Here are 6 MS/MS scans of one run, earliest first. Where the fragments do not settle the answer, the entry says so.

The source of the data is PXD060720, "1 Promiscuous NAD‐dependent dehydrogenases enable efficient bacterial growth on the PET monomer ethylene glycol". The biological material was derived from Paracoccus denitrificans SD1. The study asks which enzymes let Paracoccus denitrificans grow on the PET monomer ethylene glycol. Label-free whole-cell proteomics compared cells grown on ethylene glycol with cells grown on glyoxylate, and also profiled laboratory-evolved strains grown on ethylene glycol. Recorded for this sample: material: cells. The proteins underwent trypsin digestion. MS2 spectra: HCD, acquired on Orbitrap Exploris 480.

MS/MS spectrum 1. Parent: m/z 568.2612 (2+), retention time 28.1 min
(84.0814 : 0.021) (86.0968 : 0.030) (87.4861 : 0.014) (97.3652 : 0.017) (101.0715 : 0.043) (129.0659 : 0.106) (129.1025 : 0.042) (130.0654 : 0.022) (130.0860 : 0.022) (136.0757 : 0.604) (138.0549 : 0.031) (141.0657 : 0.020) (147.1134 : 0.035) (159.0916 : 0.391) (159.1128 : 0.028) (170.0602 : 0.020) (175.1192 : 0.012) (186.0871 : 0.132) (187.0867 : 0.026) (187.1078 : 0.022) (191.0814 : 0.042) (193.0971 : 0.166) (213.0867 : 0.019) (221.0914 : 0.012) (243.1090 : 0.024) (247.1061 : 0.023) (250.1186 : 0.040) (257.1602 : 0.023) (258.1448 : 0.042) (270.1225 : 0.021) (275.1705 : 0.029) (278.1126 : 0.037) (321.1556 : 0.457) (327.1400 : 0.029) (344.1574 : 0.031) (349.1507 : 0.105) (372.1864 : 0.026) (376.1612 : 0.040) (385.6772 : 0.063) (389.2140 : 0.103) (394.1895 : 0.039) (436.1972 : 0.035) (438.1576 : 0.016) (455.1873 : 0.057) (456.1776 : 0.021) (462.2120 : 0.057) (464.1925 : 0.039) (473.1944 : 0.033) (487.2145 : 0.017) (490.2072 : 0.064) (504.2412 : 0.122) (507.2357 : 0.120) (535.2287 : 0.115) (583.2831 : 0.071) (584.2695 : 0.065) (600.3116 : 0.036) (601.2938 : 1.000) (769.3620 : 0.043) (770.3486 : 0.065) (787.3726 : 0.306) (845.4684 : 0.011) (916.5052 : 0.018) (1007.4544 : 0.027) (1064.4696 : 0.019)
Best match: AGGYWPN[+0.9840]NQK
Certainty: 95%
Alternative assignments: nothing close
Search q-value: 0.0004
Organism: Paracoccus denitrificans
Neutral mass: 1134.508 Da
Order not shown by the fragments: none
Fragment ions:
601.29 y5
136.08 imm Y
321.16 a4
159.09 imm W
787.37 y6
193.10 int. GY-CO
186.09 b3
504.24 y4
507.24 a5
535.23 b5
129.07 b2
349.15 b4
389.21 y3
584.27 y5-NH3
770.35 y6-NH3
385.68 y6-NH3++
455.19 int. PN[+0.9840]NQ
101.07 a2
258.14 y2-NH3
129.10 y1-H2O
394.19 y6++
464.19 int. GGYW
278.11 int. GGY
147.11 y1
275.17 y2
1007.45 y8
372.19 y3-NH3
243.11 int. NQ
257.16 y2-H2O
130.09 y1-NH3
84.08 imm K-NH3
213.09 int. PN[+0.9840]
1064.47 y9
487.21 y4-NH3
221.09 int. GY

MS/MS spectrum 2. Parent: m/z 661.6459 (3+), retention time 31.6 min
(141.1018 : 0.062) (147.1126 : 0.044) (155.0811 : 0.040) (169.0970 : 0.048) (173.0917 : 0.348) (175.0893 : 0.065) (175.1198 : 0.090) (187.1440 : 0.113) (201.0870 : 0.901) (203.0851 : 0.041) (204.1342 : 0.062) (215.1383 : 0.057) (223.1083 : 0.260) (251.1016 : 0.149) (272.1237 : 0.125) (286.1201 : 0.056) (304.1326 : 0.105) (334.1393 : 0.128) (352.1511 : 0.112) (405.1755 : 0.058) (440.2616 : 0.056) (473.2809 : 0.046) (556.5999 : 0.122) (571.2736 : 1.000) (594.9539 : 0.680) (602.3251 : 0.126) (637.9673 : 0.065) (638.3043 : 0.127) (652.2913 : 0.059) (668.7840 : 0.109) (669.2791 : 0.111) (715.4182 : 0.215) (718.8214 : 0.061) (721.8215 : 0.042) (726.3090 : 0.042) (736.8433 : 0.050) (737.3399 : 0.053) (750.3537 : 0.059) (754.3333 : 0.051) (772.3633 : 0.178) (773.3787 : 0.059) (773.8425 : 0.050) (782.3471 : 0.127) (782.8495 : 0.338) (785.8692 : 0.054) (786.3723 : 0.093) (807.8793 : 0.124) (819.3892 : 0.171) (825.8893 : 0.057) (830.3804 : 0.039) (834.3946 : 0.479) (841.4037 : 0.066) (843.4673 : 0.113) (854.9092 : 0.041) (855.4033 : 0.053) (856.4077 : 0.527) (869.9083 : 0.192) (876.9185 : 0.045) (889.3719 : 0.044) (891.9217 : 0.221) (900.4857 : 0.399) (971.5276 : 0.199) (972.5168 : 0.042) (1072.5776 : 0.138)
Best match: AEAPAAAVQSPGAGPETPAPR with a calcium ion in place of two protons (+37.947 Da); the site is not settled
Certainty: 40%
Alternative assignments: anything else (60%)
Neutral mass: 1981.916 Da
Fragment ions:
571.27 y18+++
201.09 b2
594.95 y19+++
856.41 y18++
173.09 a2
891.92 y19++
772.36 y16++
638.30 y20+++ M+1
272.12 b3
807.88 y17++
175.12 y1
637.97 y20+++
440.26 y4
737.34 y15++ M+1
736.84 y15++

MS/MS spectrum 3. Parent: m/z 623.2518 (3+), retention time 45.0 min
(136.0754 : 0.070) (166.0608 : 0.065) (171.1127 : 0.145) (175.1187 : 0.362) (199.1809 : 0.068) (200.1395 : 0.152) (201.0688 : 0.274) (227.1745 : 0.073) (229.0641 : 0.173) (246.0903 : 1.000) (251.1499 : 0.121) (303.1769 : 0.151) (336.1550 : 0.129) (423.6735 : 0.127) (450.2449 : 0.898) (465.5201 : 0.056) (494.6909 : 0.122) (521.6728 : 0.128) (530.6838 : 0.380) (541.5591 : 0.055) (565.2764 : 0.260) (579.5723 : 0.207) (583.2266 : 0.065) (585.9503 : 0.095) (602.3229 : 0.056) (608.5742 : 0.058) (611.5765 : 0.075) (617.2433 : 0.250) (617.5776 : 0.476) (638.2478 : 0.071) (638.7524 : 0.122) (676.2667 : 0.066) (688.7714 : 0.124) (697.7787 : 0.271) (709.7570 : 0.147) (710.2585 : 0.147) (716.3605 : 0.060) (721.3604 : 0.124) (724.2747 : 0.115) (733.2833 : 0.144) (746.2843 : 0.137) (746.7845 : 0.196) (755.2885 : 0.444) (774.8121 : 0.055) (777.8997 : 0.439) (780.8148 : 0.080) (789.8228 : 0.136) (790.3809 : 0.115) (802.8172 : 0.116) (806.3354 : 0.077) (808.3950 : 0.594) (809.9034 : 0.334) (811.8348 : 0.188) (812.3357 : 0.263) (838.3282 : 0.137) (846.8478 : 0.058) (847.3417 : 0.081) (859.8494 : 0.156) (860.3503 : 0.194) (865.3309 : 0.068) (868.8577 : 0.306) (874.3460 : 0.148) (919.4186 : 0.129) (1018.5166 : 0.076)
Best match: MNIDASSSTDSGVDFGAR with a calcium ion in place of two protons (+37.947 Da); the site is not settled
Certainty: 90%
Alternative assignments: nothing close
Organism: Paracoccus denitrificans
Neutral mass: 1866.734 Da
Fragment ions:
246.09 b2
450.24 y4
808.40 y8
617.58 precursor-NH3+++
755.29 y15++
175.12 y1
868.86 y17++
697.78 y14++
812.34 y16++ M+1
565.28 y5
617.24 precursor-H2O+++
579.57 y17+++
746.78 y15-NH3++
860.35 y17-NH3++
811.83 y16++
229.06 b2-NH3
859.85 y17-H2O++
303.18 y3
746.28 y15-H2O++
721.36 y7
688.77 y14-H2O++
790.38 y8-H2O
806.34 b8
541.56 y16+++

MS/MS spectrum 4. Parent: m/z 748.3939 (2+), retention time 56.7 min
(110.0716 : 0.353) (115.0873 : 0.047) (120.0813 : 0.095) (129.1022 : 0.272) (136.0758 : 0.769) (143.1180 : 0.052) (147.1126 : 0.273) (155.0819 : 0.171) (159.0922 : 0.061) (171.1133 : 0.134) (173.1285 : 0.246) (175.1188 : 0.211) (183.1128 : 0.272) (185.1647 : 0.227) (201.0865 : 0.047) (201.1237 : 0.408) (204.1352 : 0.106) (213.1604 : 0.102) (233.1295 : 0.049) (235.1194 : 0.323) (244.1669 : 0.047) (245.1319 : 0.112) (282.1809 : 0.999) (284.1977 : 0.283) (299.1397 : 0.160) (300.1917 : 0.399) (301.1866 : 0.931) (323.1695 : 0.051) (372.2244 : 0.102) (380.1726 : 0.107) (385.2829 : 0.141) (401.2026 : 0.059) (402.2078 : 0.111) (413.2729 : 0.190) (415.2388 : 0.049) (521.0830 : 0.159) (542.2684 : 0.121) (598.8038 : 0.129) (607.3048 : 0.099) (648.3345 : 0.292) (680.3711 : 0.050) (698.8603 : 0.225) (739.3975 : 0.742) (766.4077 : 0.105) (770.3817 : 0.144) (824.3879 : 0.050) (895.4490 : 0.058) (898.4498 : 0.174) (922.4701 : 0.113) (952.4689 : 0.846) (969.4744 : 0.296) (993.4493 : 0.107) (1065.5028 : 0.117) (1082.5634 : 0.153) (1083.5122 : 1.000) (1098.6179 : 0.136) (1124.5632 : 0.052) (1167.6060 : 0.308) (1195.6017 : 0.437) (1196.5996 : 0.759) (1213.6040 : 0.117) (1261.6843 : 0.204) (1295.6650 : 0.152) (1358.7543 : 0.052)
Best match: VTVIMGEASLTAPGK with a sodium ion in place of a proton (+21.982 Da) (unlocalised)
Certainty: 90%
Alternative assignments: nothing close
Organism: Paracoccus denitrificans
Neutral mass: 1494.773 Da
Fragment ions:
1083.51 y11
282.18 b3-H2O
301.19 y3
952.47 y10
1196.60 y12
739.40 precursor-H2O++
1195.60 b12
201.12 b2
300.19 b3
1167.61 a12
648.33 y13++
147.11 y1
183.11 b2-H2O
129.10 y1-H2O
173.13 a2
185.16 int. VI-CO
698.86 y14++
413.27 b4
155.08 int. PG
1295.67 y13
385.28 a4
598.80 y12++
1065.50 y11-H2O
245.13 int. IM
204.14 y2
372.22 y4
213.16 int. VI
895.45 y9
1124.56 b11

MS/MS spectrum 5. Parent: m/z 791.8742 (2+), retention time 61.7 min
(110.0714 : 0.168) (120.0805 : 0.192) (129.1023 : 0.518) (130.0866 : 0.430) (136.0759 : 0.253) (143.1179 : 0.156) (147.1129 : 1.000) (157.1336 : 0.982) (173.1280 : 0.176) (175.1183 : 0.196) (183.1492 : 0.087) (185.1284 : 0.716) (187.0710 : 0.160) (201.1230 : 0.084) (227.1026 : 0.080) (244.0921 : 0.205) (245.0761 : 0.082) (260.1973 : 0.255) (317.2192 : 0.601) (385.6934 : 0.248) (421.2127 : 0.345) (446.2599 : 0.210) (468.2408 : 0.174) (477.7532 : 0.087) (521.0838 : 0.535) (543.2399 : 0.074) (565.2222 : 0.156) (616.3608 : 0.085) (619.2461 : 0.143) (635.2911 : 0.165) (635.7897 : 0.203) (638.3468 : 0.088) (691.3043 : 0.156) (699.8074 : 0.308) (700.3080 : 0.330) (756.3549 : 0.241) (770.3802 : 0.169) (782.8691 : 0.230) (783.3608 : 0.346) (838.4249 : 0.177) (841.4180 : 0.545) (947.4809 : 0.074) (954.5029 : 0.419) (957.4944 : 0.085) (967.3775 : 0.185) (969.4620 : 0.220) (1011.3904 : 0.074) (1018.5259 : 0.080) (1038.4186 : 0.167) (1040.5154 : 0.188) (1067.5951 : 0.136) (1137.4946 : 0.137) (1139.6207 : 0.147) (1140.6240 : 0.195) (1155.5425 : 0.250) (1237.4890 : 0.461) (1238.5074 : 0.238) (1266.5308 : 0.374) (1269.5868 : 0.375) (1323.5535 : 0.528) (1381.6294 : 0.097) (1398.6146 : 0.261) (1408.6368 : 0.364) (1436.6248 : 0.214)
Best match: ALENDAMAEAVEGIK with a sodium ion in place of a proton (+21.982 Da); the site is not settled
Certainty: 90%
Alternative assignments: nothing close
Organism: Paracoccus denitrificans
Neutral mass: 1581.734 Da
Fragment ions:
147.11 y1
157.13 a2
185.13 b2
317.22 y3
1323.55 b13
129.10 y1-H2O
130.09 y1-NH3
1269.59 y12
1266.53 b12
1408.64 a14
783.36 precursor-NH3++
700.31 y13++ M+1
699.81 y13++
1398.61 y13
260.20 y2
1155.54 y11
756.35 y14++
782.87 precursor-H2O++
969.46 y9
1436.62 b14
446.26 y4
244.09 int. EN
635.79 y12++ M+1
1040.52 y10
967.38 b9
838.42 y8
1038.42 b10
635.29 y12++
187.07 int. DA
691.30 y13-NH3++
1137.49 b11
616.36 y6
543.24 b5

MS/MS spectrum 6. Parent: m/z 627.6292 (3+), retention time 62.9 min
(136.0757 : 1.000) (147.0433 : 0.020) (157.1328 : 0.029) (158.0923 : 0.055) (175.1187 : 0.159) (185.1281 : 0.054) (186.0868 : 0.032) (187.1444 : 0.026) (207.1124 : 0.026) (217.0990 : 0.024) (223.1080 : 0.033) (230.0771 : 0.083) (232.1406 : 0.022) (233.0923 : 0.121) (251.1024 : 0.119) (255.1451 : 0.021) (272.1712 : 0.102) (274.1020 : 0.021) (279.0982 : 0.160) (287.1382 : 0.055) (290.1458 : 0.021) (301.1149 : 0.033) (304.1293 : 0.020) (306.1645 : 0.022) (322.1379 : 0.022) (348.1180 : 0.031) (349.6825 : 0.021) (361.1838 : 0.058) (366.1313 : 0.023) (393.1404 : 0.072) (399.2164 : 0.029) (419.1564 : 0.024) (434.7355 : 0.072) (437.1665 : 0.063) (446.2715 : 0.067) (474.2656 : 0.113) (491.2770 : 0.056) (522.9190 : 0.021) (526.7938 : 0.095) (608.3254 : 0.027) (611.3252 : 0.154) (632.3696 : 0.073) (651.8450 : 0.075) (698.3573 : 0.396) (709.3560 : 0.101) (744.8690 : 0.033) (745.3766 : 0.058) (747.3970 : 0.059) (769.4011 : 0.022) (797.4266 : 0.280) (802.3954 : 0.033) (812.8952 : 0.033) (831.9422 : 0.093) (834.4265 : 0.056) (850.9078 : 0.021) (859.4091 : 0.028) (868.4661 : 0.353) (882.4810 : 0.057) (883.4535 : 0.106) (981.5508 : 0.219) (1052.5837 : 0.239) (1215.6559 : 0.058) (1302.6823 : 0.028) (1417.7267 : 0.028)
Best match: YN[+0.9840]NADSYALAVSHLADR
Certainty: 95%
Alternative assignments: nothing close
Organism: Paracoccus denitrificans
Neutral mass: 1879.866 Da
Order not shown by the fragments: none
Fragment ions:
136.08 imm Y
698.36 y6
868.47 y8
797.43 y7
1052.58 y10
981.55 y9
279.10 b2
175.12 y1
611.33 y5
251.10 a2
474.27 y4
709.36 y13++
526.79 y10++
230.08 int. N[+0.9840]N
651.85 y12++
393.14 b3
434.74 y8++
437.17 int. ADSY
1215.66 y11
361.18 y3
745.38 y14++ M+1
491.28 y9++
158.09 y1-NH3
185.13 int. AL
744.87 y14++
301.11 int. N[+0.9840]NA
186.09 int. NA
348.12 int. DSY-H2O
399.22 y7++
157.13 int. AL-CO
859.41 y16++
1302.68 y12
608.33 y11++
366.13 int. DSY
306.16 y5++
322.14 int. SYA
349.68 y6++
290.15 y2
274.10 int. ADS
304.13 int. SYA-H2O